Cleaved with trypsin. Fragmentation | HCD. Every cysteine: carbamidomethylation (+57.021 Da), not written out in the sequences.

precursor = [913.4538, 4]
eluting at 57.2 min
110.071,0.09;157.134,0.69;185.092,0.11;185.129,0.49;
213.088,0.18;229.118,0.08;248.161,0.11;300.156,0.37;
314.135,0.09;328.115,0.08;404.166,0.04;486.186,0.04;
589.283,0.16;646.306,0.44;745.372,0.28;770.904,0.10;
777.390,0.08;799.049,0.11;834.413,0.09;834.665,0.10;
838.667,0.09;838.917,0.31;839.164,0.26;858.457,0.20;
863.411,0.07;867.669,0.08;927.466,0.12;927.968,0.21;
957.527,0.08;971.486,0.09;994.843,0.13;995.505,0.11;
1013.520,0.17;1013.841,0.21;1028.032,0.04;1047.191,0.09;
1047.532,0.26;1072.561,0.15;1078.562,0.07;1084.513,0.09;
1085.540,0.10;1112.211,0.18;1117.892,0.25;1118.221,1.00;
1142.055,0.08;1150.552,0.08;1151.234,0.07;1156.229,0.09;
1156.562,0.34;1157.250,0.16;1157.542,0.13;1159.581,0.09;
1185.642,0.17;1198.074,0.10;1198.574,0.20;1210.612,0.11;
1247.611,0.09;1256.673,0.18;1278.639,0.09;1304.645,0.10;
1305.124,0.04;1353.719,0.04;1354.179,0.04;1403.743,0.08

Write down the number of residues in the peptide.
A total of 34 residues.

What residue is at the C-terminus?
K, lysine.

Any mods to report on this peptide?
Modifications to report: none.

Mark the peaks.
y2 +TK 248.161
y5 +PDE 589.283
y6 +G 646.306
y7 +V 745.372
y8 +I 858.457
y9 +V 957.527
y10 +D 1072.561
y11 +L 1185.642
y12 +A 1256.673
y13 +F 1403.743
y14²⁺ +H 770.904
y17²⁺ +PSE 927.466
y21²⁺ 1159.581
y23²⁺ +HT 1278.639
y28³⁺ 1013.520
y29³⁺ +T 1047.191
y30³⁺ +D 1085.540
y31³⁺ +P 1117.892
y31⁴⁺ 838.667
y32³⁺ +D 1156.229
b2 +AL 185.129
b3 +D 300.156
b22²⁺ 1198.074
b22³⁺ 799.049
a2 157.134
SP internal 185.092
DP internal 213.088
LD internal 229.118
PDT internal 314.135
DPD internal 328.115
H immonium 110.071
y31⁴⁺ M+1 838.917
y31⁴⁺ M+2 839.164
y17²⁺ M+1 927.968
y29³⁺ M+1 1047.532
y32³⁺ M+1 1156.562
b22²⁺ M+1 1198.574

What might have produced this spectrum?
ALDPDTGPNTLHTYTLSPSEHFALDVIVGPDETK - high